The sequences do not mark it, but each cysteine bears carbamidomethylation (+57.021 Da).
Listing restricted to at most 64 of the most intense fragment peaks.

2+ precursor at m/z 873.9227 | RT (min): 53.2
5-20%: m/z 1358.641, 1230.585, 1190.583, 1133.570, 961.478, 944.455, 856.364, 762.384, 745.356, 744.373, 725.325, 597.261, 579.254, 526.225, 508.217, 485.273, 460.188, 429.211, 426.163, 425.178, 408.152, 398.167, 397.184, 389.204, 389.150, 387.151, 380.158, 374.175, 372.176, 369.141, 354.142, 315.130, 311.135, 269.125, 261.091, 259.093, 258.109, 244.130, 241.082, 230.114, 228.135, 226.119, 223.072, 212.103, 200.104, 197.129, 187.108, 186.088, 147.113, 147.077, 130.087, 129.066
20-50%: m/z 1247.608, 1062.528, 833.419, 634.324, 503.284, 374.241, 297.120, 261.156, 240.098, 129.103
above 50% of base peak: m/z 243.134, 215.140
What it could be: {"LEEQGGATQAQMELNK": 0.99}
Molecular formula: C71H119N21O28S; Precursor mass error: +3.1 ppm; Matched intensity: 82%; Cleavages seen: 14 of 15; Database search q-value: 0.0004; Measured neutral mass: 1745.831 Da
Peak annotations:
ion	m/z
y1	147.113
y2	261.156
y3	374.241
y4	503.284
y5	634.324
y6	762.384
y7	833.419
y8	961.478
y9	1062.528
y10	1133.570
y11	1190.583
y12	1247.608
b2	243.134
b3	372.176
y1-H2O	129.103
y1-NH3	130.087
y2-NH3	244.130
y4-H2O	485.273
y6-H2O	744.373
y6-NH3	745.356
y8-NH3	944.455
y12-NH3	1230.585
y13-NH3	1358.641
a2	215.140
GA internal	129.066
QG internal	186.088
QA internal	200.104
TQ-H2O internal	212.103
LN internal	228.135
TQ internal	230.114
EQ-H2O internal	240.098
EE-H2O internal	241.082
EQ internal	258.109
EE internal	259.093
ME internal	261.091
EQG-H2O internal	297.120
EQG internal	315.130
EEQ-H2O internal	369.141
MEL internal	374.175
EEQ internal	387.151
QME internal	389.150
TQAQ internal	429.211
AQME internal	460.188

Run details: The study asks how coral proteomes relate to susceptibility to thermal bleaching. Colonies of Montipora capitata were split in half; one half was heated to 30°C to induce bleaching while the other stayed at ambient 25°C, and samples were taken before bleaching and at time points through recovery. Sample details: organism: Montipora capitata; material: coral tissue and skeletal matrix. The proteins were cleaved with trypsin. Instrument used: Q Exactive. Fragmentation used: HCD.